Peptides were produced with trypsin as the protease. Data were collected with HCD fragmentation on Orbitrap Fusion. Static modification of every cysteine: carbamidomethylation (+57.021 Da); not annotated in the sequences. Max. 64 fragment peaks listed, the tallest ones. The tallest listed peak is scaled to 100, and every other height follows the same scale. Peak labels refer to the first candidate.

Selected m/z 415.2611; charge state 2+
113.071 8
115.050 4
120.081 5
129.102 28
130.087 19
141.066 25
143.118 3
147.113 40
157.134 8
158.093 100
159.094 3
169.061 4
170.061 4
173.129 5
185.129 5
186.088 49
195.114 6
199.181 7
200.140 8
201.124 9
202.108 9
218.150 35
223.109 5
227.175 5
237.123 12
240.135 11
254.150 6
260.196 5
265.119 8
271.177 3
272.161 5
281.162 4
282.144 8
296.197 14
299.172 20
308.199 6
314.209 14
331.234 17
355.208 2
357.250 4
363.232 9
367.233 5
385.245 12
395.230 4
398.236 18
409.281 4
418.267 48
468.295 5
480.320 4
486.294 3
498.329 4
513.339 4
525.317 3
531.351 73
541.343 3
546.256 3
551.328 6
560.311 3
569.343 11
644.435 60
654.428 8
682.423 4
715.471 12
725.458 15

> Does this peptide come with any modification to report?
None.

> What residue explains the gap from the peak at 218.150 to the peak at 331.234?
The spacing comes out at 113.084. That corresponds to leucine or isoleucine (L/I), residue mass 113.084.

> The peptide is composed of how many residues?
A total of 8 residues.

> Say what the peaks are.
{"158.09": "a2", "531.35": "y5", "644.44": "y6", "186.09": "b2", "418.27": "y4", "147.11": "y1", "218.15": "y2", "129.10": "y1-H2O", "299.17": "b3", "130.09": "y1-NH3", "331.23": "y3", "314.21": "y3-NH3", "385.25": "int. ALLS", "715.47": "y7", "201.12": "y2-NH3", "282.14": "b3-NH3", "200.14": "y2-H2O", "157.13": "int. AL-CO", "199.18": "int. LL-CO", "254.15": "int. SLA-H2O", "272.16": "int. SLA", "185.13": "int. AL", "227.18": "int. LL", "281.16": "b3-H2O", "395.23": "b4-NH3", "513.34": "y5-H2O", "169.06": "b2-NH3", "159.09": "a2 isotope", "271.18": "a3"}

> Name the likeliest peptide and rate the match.
NALLSLAK
Posterior probability: 99%
Also possible: none found

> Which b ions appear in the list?
b2 and b3.

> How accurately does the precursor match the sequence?
The computed m/z is 415.2607; the error is therefore +0.9 ppm.

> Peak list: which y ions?
y1, y2, y3, y4, y5, y6 and y7.